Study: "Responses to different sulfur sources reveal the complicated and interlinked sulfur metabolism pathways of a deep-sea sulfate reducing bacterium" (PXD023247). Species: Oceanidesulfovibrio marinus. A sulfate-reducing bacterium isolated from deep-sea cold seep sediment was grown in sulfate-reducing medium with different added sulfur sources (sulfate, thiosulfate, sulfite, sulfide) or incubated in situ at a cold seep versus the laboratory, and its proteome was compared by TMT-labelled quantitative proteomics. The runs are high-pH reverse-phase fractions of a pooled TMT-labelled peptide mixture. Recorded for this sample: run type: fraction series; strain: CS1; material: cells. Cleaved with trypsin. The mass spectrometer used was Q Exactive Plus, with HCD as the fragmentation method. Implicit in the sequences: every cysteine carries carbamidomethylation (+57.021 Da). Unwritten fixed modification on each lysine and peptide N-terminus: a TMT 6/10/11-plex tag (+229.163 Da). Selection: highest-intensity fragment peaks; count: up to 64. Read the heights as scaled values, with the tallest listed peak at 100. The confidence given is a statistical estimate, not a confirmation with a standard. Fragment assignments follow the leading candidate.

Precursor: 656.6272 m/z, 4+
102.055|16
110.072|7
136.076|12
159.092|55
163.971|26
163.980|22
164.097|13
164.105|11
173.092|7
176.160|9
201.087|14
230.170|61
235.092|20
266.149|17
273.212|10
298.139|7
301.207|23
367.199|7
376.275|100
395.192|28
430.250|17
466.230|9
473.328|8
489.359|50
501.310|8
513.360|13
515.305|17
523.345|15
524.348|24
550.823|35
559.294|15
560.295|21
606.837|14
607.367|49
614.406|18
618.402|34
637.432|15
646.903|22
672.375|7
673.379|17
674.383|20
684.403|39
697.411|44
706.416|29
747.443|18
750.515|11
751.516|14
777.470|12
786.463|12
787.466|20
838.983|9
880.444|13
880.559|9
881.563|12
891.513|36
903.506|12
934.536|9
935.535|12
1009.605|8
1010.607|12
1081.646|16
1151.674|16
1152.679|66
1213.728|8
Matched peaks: 102.055: imm. E, 110.072: imm. H, 230.170: tag ion, 266.149: PPA internal, 298.139: PAE internal, 367.199: TPPA internal, 376.275: y1, 395.192: PPAE internal, 466.230: PPAEA internal, 489.359: y2, 515.305: b7++, 550.823: b8++, 606.837: y9++, 607.367: b9++, 618.402: y3, 697.411: b11-H2O++, 706.416: b11++, 747.443: y4, 838.983: b14++, 903.506: b15++, 1213.728: b9
Putative IDs:
1. LLEHLGHALPTPPAEAEELK, 99%
Mods: only the fixed ones
Precursor error: +0.4 ppm
Share of listed intensity explained: 43%
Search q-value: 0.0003
From protein: Protein RecA (recA, A0ABX6NL52)
Observed mass: 2622.480 Da